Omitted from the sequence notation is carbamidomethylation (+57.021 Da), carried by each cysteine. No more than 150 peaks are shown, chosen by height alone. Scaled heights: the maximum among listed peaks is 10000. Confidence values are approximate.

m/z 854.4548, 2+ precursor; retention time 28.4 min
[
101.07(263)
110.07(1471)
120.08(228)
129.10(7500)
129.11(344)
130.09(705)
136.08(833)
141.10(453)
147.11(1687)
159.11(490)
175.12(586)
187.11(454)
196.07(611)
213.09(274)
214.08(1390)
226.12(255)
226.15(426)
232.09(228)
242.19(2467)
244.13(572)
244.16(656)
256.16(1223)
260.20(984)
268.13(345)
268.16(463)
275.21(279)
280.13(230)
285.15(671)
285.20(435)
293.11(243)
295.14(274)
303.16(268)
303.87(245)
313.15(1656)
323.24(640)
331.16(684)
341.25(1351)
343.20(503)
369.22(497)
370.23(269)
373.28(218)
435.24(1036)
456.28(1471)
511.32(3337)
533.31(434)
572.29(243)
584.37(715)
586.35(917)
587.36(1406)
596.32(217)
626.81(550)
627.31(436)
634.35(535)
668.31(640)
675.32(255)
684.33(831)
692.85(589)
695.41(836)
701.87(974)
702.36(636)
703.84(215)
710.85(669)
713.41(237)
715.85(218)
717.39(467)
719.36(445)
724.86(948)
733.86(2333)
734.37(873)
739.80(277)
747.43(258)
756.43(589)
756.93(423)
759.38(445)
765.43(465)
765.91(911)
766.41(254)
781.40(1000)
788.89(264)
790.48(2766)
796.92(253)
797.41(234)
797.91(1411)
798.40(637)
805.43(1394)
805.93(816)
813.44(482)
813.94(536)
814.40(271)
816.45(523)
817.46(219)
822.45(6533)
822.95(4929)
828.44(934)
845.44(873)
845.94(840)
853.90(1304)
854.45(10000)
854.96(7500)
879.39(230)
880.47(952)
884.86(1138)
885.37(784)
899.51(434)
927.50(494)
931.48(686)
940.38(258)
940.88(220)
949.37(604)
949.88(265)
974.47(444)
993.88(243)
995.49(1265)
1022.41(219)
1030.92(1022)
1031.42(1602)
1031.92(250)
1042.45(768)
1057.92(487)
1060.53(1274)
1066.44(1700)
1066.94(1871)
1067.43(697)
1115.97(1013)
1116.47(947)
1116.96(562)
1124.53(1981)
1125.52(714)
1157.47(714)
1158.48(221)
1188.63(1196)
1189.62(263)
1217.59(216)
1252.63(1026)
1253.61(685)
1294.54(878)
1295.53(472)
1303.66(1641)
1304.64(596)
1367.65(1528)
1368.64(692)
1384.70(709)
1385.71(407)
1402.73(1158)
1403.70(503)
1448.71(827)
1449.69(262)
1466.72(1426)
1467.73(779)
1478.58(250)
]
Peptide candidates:
1. LKVDKEDVM[+15.9949]TCLIK [99%]
Calculated monoisotopic mass: 1706.8947 Da | Backbone bonds with an ion: 13 of 13 | Protein: 4'-phosphopantetheine phosphatase (PANK4, Q9NVE7) | Position in protein: 140-153 | Organism: Homo sapiens | Observed mass: 1706.895 Da | Residues whose order the peaks leave open: none
Fragment annotation: 129.10 = y1-H2O; 130.09 = y1-NH3; 147.11 = y1; 242.19 = b2; 260.20 = y2; 323.24 = b3-H2O; 341.25 = b3; 343.20 = int KVD; 373.28 = y3; 456.28 = b4; 533.31 = y4; 584.37 = b5; 626.81 = y10^2+; 627.31 = y10^2+ iso1; 634.35 = y5; 668.31 = b11^2+; 675.32 = y11-H2O^2+; 684.33 = y11^2+; 695.41 = b6-H2O; 701.87 = y12-CH4SO^2+; 715.85 = b12-H2O^2+; 724.86 = b12^2+; 733.86 = y12^2+; 734.37 = y12^2+ iso1; 765.91 = y13-CH4SO^2+; 766.41 = y13-CH4SO^2+ iso1; 781.40 = y6; 797.91 = y13^2+; 822.45 = parent-CH4SO^2+; 822.95 = parent-CH4SO^2+ iso1; 828.44 = b7; 854.45 = parent^2+; 854.96 = parent^2+ iso1; 880.47 = y7; 995.49 = y8; 1060.53 = y9-CH4SO; 1124.53 = y9; 1188.63 = y10-CH4SO; 1252.63 = y10; 1303.66 = y11-CH4SO; 1367.65 = y11; 1402.73 = y12-CH4SO; 1448.71 = b12; 1449.69 = y12-NH3; 1466.72 = y12; 1467.73 = y12 iso1

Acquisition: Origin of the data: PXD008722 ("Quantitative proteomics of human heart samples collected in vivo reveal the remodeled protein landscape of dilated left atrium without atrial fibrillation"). Origin (species): Homo sapiens. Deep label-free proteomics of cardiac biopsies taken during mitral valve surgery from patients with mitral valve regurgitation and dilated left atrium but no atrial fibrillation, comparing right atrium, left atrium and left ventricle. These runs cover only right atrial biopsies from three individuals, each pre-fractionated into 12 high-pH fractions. Experimental condition: material: right atrium biopsy; clinical group: mitral valve regurgitation; fraction: 9. The protein sample was treated with trypsin for digestion. The spectra come from Q Exactive, and fragmentation was by HCD.